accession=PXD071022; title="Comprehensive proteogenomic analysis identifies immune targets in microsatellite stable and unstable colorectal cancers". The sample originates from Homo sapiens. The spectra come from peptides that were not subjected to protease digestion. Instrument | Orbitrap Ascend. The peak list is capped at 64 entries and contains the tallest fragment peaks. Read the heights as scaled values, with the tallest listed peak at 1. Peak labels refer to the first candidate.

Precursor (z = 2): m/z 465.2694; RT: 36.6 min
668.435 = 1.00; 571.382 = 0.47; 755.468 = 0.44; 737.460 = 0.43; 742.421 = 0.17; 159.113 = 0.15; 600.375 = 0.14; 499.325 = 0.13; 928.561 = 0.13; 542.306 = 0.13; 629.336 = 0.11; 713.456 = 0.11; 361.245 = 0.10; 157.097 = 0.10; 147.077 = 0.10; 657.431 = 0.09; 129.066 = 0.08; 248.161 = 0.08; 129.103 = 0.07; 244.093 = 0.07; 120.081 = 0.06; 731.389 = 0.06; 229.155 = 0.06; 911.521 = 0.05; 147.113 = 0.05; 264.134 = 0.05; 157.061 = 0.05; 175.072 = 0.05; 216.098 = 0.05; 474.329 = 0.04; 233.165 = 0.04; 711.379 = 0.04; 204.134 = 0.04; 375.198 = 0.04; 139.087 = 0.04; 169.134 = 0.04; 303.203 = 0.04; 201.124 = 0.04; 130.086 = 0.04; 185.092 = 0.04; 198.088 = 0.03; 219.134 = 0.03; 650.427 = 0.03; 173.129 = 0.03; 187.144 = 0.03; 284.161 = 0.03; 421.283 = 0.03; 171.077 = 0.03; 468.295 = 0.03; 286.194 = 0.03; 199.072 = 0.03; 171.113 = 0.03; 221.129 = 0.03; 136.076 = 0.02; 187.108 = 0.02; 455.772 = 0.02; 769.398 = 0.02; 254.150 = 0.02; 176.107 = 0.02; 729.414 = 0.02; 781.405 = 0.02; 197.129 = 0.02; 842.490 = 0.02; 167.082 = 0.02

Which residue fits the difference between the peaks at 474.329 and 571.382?
The difference is 97.053, which corresponds to proline (P), residue mass 97.053.

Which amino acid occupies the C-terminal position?
That is lysine (K).

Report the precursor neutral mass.
From (m/z − 1.00728) × 2 we get 928.524 Da.

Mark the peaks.
668.435 (y6), 571.382 (y5), 755.468 (y7), 737.460 (y7-18), 361.245 (y3), 157.097 (int SP-28), 147.077 (a2), 248.161 (y2), 129.103 (y1-18), 244.093 (b3-18), 229.155 (y4-17^2), 147.113 (y1), 157.061 (b2-18), 175.072 (b2), 474.329 (y4), 130.086 (y1-17), 185.092 (int SP), 650.427 (y6-18), 421.283 (int PPIL), 286.194 (y5^2), 167.082 (int SP-18)

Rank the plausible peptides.
SSSPPILTK 0.99
Another precursor seems to contribute: NTITPVVGK (2+, m/z 464.78): 204.134 (y2), 216.098 (b2), 303.203 (y3), 499.325 (y5), 600.375 (y6), 713.456 (y7)